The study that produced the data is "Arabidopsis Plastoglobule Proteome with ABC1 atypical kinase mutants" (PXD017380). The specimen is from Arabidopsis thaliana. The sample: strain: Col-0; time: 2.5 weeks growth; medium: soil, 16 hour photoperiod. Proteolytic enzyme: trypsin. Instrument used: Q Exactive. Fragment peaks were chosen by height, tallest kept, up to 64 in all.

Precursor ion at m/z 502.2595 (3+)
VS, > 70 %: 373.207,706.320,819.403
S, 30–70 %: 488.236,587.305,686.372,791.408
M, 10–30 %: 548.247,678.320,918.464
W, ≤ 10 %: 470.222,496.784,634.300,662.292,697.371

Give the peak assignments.
y3 = 373.207, y4 = 488.236, y5 = 587.305, y6 = 686.372, b4 = 548.247, b6 = 706.320, b7 = 819.403, b8 = 918.464, y4-H2O = 470.222, a6 = 678.320, a7 = 791.408

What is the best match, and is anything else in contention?
FREDTGLVVDPEK
Confidence in the match: confident

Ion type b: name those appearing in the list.
b4, b6, b7 and b8.

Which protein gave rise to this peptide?
DIS3-like exonuclease 2 (AT9943_LOCUS5762, A0A7G2E6X0), residues 1182 to 1194; number of other genes with the same peptide: 4.